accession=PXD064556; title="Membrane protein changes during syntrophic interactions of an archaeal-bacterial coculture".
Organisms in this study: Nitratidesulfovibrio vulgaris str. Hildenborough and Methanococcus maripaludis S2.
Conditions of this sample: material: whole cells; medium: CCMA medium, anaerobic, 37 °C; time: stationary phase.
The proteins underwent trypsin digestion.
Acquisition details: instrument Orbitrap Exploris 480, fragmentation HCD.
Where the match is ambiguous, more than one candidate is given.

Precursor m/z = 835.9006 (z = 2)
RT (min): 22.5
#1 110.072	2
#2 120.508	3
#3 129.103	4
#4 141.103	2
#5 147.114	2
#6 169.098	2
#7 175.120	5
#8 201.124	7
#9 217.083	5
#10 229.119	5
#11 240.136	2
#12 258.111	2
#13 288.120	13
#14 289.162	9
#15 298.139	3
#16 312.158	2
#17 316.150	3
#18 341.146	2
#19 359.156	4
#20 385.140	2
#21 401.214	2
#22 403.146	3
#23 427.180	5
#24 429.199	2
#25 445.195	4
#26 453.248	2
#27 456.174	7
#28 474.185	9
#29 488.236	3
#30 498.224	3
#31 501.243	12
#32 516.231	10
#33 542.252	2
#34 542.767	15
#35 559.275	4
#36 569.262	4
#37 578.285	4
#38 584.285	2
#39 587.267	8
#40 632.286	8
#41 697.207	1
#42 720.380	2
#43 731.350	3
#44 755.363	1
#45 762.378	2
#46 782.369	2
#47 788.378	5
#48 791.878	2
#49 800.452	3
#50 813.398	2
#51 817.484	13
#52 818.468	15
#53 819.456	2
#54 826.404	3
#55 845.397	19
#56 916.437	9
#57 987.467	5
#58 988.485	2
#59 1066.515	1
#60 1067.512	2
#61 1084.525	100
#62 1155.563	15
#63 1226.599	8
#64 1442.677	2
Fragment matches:
175.120  y1
289.162  y3
501.243  y5
632.286  y6
731.350  y7
788.378  y8
845.397  y9
916.437  y10
987.467  y11
1084.525  y12
542.767  y12^2
1155.563  y13
578.285  y13^2
1226.599  y14
1442.677  y16
229.119  b2
316.150  b3
445.195  b4
516.231  b5
587.267  b6
755.363  b8
826.404  b9
1066.515  y12-H2O
298.139  b3-H2O
427.180  b4-H2O
498.224  b5-H2O
569.262  b6-H2O
201.124  a2
488.236  a5
559.275  a6
141.103  internal AP-CO
169.098  internal AP
217.083  internal SE
240.136  internal AAP
288.120  internal SEA
359.156  internal SEAA
453.248  internal PAAGGV
Proposed peptides:
- DISEAAPAAGGVMPDGGR (confidence 0.99)
Cleavages seen: 14 of 17
Source protein: Uncharacterized protein (DVU_0975, Q72DF4)
Location: 169-186
Protein's organism: Nitratidesulfovibrio vulgaris